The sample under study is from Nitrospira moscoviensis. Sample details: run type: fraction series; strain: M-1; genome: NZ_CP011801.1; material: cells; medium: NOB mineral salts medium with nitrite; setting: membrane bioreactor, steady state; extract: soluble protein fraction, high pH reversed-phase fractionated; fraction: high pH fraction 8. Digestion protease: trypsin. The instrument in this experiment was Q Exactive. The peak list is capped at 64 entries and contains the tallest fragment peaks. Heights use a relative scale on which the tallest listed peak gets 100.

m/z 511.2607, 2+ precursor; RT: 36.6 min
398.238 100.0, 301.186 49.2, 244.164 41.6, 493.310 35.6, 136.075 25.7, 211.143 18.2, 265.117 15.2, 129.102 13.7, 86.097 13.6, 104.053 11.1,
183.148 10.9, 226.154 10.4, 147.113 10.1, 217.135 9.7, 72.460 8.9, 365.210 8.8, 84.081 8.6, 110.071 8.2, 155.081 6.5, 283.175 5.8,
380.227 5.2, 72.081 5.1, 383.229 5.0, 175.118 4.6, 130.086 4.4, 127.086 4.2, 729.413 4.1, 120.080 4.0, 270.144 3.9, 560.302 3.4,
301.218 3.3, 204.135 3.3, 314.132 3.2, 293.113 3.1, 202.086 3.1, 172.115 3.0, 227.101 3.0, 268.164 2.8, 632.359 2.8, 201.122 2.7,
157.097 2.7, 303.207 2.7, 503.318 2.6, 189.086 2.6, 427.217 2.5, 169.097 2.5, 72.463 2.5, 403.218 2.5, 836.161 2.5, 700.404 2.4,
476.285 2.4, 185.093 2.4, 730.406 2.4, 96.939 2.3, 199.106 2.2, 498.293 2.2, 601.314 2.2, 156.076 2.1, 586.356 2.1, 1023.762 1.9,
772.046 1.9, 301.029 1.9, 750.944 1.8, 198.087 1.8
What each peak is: 147.113 is y1 +K, 204.135 is y2 +G, 503.318 is y5 +SLV, 632.359 is y6 +E, 729.413 is y7 +P, 365.210 is y7^2, 293.113 is b2 +YE, 129.102 is y1-18, 130.086 is y1-17, 265.117 is a2, 72.081 is immonium V, 84.081 is immonium K-17, 86.097 is immonium L/I, 136.075 is immonium Y
Proposed peptide: YEPESLVGK
Probability: 0.99
Modifications: none | Molecular formula: C46H72N10O16 | Matched intensity: 22% | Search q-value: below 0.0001 | Species: Nitrospira moscoviensis | Neutral mass: 1020.507 Da | Order not shown by the fragments: Y1-E2, S5-V7